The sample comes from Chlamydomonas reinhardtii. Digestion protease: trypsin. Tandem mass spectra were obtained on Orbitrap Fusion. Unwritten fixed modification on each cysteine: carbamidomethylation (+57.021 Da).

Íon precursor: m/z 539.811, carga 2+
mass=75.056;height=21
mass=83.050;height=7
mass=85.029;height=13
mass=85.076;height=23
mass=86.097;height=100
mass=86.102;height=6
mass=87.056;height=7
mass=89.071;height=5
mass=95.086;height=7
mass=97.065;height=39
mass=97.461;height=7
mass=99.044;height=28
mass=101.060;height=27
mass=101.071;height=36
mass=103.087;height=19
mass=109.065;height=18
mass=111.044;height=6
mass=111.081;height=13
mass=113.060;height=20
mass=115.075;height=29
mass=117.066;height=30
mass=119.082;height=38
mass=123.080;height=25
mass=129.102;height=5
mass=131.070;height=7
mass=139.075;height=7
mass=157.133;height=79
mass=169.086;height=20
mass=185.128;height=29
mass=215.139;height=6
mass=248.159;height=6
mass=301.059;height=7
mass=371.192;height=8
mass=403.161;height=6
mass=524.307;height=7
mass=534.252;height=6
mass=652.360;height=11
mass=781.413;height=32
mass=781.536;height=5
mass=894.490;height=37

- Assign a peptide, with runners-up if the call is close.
  ALLEQYLTK [firm]

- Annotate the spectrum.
  86.097 (imm. L/I); 101.071 (imm. Q); 129.102 (y(1)-H2O); 157.133 (a(2)); 185.128 (b(2)); 248.159 (y(2)); 371.192 (int. LEQ); 524.307 (y(4)); 534.252 (int. LEQY); 652.360 (y(5)); 781.413 (y(6)); 894.490 (y(7))

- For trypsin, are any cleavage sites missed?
  No, none.

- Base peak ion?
  m/z 86.097 = imm. L/I; the immonium ion of leucine or isoleucine.